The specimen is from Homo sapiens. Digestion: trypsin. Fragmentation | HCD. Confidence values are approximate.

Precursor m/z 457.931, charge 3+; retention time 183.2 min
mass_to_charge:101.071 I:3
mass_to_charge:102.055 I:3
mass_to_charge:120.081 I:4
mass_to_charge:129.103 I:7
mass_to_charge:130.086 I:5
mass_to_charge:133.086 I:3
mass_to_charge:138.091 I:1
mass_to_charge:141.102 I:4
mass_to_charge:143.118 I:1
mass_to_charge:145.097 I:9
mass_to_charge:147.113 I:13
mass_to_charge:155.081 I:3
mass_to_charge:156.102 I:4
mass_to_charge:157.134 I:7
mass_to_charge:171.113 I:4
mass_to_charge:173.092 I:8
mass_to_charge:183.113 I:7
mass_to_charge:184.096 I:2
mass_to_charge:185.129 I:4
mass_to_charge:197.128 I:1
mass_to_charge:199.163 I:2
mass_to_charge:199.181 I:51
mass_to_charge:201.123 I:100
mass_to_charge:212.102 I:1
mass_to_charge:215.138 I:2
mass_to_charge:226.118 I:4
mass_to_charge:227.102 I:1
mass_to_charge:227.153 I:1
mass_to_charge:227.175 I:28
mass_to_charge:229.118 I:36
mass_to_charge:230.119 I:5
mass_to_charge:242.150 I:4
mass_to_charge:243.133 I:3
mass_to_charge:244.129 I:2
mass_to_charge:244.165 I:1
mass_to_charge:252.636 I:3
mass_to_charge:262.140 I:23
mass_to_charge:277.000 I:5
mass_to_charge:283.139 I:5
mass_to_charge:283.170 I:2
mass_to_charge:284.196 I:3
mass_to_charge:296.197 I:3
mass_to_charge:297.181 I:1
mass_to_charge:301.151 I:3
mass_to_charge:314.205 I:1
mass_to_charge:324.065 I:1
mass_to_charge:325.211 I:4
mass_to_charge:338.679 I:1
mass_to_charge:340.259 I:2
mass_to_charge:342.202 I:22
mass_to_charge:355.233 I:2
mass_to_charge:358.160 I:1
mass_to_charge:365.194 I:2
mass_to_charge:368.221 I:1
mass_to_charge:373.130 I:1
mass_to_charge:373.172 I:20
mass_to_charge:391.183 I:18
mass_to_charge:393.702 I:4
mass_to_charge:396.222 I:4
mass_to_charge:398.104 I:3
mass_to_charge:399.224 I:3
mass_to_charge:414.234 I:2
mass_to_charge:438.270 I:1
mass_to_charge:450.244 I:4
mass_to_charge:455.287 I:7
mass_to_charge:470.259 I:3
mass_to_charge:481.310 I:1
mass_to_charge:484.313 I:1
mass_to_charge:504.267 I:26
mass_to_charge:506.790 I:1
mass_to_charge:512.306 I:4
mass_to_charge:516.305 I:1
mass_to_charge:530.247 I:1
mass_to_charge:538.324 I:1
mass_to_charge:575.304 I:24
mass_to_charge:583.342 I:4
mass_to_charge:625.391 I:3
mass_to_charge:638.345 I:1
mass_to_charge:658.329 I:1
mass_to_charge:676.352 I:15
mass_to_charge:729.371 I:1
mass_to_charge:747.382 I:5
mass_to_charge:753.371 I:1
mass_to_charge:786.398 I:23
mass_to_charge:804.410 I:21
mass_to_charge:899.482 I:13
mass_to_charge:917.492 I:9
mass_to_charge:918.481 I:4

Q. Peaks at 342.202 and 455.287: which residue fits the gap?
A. The step is 113.085; leucine or isoleucine (L/I) has residue mass 113.084 and matches it.

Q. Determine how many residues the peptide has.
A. It has 13 residues.

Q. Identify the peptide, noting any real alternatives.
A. DLILLGATAIEDK (secure, 99%)

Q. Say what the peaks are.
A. [(147.11, "y1+"), (262.14, "y2+"), (391.18, "y3+"), (504.27, "y4+"), (252.64, "y4++"), (575.30, "y5+"), (676.35, "y6+"), (338.68, "y6++"), (747.38, "y7+"), (804.41, "y8+"), (917.49, "y9+"), (229.12, "b2+"), (342.20, "b3+"), (455.29, "b4+"), (625.39, "b6+"), (129.10, "y1-H2O+"), (130.09, "y1-NH3+"), (244.13, "y2-H2O+"), (373.17, "y3-H2O+"), (729.37, "y7-H2O+"), (365.19, "y7-H2O++"), (786.40, "y8-H2O+"), (393.70, "y8-H2O++"), (899.48, "y9-H2O+"), (450.24, "y9-H2O++"), (506.79, "y10-H2O++"), (201.12, "a2+"), (314.21, "a3+"), (143.12, "int. LG-CO"), (145.10, "int. AT-CO"), (155.08, "int. AT-H2O"), (157.13, "int. AI-CO"), (171.11, "int. LG"), (173.09, "int. AT"), (185.13, "int. AI"), (199.18, "int. LI-CO"), (215.14, "int. IE-CO"), (227.18, "int. LI"), (242.15, "int. LGA"), (243.13, "int. IE"), (284.20, "int. LLG"), (301.15, "int. GATA"), (340.26, "int. LIL"), (355.23, "int. LLGA"), (358.16, "int. IED"), (102.06, "imm(E)")]